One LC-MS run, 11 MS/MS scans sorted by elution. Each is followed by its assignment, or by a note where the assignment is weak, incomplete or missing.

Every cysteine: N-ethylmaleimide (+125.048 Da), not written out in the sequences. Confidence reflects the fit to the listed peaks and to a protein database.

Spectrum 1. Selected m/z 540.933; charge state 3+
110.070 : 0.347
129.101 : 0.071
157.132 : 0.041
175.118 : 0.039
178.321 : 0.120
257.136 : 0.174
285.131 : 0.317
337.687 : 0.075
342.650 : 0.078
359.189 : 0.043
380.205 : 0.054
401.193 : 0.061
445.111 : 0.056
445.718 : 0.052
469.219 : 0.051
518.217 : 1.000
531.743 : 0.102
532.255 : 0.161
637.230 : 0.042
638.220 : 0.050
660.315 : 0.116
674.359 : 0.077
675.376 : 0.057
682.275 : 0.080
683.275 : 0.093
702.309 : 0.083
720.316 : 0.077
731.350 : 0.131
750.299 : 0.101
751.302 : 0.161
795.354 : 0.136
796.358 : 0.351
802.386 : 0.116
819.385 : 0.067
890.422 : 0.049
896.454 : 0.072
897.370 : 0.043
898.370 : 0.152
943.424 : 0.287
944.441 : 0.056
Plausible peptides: {"RGSSASSSVAAQGGWGR": "fairly confident"}
Theoretical neutral mass: 1619.7764 Da
Intensity explained: 19%
Ions assigned: 175.12 y1 | 401.19 y3-NH3 | 445.72 b10++ | 532.26 y5 | 660.32 y6 | 702.31 b8-H2O | 720.32 b8 | 731.35 y7 | 802.39 y8 | 819.39 b9 | 890.42 b10 | 944.44 b11-NH3

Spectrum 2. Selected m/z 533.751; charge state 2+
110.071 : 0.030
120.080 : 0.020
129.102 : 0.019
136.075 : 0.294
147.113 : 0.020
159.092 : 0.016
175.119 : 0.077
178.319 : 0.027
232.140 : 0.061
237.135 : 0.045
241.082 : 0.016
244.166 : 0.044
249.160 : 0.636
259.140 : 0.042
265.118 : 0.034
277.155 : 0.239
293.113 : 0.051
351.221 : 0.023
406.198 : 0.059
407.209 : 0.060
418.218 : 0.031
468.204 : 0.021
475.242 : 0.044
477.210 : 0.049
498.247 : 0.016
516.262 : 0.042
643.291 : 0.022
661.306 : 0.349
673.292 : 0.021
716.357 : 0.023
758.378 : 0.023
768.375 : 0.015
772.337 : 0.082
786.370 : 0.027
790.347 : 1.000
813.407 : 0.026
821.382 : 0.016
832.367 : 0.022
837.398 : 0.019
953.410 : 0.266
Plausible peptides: {"LYEEGGWGR": "confident"}
Theoretical neutral mass: 1065.4880 Da
Intensity explained: 85%
Ions assigned: 136.08 imm. Y | 159.09 imm. W | 175.12 y1 | 232.14 y2 | 249.16 a2 | 265.12 internal-YE-CO | 277.16 b2 | 293.11 internal-YE | 406.20 b3 | 418.22 y3 | 468.20 y8-H2O++ | 475.24 y4 | 477.21 y8++ | 643.29 y6-H2O | 661.31 y6 | 772.34 y7-H2O | 790.35 y7 | 953.41 y8

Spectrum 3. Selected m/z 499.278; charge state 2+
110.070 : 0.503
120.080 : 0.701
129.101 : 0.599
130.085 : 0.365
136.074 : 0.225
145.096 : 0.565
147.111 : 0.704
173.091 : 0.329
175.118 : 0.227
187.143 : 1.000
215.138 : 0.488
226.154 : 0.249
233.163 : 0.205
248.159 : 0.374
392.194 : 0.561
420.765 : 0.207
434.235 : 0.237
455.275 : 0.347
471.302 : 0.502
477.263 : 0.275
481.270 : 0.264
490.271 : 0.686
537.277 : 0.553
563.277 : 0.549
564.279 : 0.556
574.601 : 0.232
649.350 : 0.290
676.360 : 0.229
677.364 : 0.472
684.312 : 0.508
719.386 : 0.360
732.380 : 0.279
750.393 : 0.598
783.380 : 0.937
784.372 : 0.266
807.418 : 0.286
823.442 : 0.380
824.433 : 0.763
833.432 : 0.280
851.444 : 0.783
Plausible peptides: {"FRITMTTK": "tentative"}
Ions assigned: 120.08 imm. F | 129.10 y1-H2O | 130.09 y1-NH3 | 147.11 y1 | 248.16 y2 | 490.27 p-H2O++ | 563.28 y5-H2O | 564.28 y5-NH3 | 649.35 b5 | 676.36 y6-H2O | 677.36 y6-NH3 | 732.38 b6-H2O | 750.39 b6 | 823.44 a7 | 833.43 b7-H2O | 851.44 b7

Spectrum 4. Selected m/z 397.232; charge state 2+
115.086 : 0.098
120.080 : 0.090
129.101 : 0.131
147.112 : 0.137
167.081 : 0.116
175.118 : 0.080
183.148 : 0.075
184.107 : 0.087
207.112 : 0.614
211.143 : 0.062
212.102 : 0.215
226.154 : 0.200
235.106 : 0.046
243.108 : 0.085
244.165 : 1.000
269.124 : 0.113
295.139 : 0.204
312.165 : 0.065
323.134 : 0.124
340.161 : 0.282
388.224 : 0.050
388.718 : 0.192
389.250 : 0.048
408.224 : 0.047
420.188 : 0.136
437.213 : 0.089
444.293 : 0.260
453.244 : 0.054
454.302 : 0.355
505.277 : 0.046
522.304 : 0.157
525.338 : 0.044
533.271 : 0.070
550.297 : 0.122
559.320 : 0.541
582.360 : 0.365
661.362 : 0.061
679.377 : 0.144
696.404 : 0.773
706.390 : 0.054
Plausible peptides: {"PNAPAVPK": "tentative"}
Ions assigned: 129.10 y1-H2O | 147.11 y1 | 184.11 a2 | 212.10 b2 | 226.15 y2-H2O | 244.17 y2 | 388.22 p-H2O++ | 388.72 p-NH3++ | 522.30 a6 | 533.27 b6-NH3 | 550.30 b6 | 582.36 y6 | 679.38 y7-NH3 | 696.40 y7

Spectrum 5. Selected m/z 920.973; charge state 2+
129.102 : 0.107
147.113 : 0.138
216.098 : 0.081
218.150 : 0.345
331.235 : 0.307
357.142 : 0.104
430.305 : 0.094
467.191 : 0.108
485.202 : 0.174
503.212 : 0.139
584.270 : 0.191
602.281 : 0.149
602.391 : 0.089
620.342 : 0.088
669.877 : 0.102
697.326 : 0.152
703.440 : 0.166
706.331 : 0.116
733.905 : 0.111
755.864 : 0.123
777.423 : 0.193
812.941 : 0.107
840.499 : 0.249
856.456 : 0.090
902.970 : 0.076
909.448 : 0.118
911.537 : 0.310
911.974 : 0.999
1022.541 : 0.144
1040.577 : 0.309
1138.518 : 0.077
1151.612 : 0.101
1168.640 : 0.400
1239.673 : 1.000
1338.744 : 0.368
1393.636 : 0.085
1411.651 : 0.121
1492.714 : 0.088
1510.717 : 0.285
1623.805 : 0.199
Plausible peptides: no reliable match

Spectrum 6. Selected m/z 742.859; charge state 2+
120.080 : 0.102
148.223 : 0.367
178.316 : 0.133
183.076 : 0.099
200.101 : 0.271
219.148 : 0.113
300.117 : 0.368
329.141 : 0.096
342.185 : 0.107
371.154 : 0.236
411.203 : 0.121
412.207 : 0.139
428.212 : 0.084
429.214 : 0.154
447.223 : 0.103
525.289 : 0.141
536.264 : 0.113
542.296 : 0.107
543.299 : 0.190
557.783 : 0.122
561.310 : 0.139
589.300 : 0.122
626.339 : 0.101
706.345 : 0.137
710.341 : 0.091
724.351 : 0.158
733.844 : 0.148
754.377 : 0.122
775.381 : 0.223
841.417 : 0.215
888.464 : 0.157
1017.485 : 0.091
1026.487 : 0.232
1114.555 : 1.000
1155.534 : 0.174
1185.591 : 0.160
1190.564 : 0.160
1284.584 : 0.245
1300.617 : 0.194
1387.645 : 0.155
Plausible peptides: no confident match

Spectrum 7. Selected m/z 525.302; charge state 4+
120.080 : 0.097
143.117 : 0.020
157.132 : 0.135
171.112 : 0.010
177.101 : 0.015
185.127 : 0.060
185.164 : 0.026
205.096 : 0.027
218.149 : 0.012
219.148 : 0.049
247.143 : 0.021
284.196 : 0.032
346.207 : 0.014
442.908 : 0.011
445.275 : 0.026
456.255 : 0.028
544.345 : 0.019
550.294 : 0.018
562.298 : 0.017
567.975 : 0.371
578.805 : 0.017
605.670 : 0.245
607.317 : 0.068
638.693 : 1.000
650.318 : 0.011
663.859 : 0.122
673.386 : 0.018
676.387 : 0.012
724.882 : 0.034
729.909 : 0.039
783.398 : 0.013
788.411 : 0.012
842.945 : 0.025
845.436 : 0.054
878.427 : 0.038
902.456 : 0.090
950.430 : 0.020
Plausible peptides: {"AIVIPRPGQLNRPTEPSPR": "fairly confident"}
Theoretical neutral mass: 2097.1807 Da
Intensity explained: 69%
Ions assigned: 157.13 a2 | 185.13 b2 | 284.20 b3 | 456.26 y4 | 567.98 y15+++ | 605.67 y16+++ | 638.69 y17+++ | 676.39 y18+++ | 724.88 y13++ | 783.40 y7 | 842.95 y15-NH3++

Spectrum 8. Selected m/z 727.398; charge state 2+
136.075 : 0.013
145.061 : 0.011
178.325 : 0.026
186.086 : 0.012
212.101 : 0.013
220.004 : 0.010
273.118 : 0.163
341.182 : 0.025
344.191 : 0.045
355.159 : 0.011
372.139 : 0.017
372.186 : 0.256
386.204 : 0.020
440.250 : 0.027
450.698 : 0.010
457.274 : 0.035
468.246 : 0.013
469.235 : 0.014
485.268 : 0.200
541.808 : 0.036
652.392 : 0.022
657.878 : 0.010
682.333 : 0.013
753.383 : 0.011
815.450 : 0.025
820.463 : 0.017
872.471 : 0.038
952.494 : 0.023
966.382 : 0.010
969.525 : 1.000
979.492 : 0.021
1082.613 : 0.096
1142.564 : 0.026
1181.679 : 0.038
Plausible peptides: unknown

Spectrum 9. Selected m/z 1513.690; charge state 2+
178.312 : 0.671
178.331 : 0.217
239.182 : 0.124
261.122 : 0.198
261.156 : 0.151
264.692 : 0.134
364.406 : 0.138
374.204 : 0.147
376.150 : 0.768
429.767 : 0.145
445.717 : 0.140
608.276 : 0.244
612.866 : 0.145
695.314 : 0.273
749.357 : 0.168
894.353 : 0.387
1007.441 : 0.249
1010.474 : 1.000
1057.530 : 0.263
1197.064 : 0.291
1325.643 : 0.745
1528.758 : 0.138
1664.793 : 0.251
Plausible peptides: no peptide assigned

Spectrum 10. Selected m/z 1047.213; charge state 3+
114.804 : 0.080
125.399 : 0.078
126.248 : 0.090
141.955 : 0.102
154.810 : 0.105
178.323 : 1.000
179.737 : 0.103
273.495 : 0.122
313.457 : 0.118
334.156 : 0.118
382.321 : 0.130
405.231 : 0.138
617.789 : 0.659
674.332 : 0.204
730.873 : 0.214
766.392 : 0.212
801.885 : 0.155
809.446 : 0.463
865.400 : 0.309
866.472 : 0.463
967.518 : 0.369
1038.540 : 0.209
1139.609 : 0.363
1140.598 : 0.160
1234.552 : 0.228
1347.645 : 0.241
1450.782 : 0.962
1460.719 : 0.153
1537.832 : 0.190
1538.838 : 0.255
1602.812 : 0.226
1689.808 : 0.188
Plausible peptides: not identified

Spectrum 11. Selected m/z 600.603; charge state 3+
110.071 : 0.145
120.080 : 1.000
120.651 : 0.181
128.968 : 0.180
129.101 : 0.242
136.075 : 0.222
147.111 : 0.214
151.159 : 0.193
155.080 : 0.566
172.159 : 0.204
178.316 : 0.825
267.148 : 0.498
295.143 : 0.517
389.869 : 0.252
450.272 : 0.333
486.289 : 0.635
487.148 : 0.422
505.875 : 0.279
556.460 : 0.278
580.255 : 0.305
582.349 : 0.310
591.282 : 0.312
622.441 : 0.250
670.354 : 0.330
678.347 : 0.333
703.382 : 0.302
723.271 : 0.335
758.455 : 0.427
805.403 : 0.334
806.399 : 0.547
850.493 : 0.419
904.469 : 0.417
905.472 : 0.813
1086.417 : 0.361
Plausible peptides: unidentified

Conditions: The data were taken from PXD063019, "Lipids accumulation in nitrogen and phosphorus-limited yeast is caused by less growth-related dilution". Organisms in this study: Yarrowia lipolytica and Rhodotorula toruloides. Peptides were produced with trypsin as the protease. Fragmentation = HCD.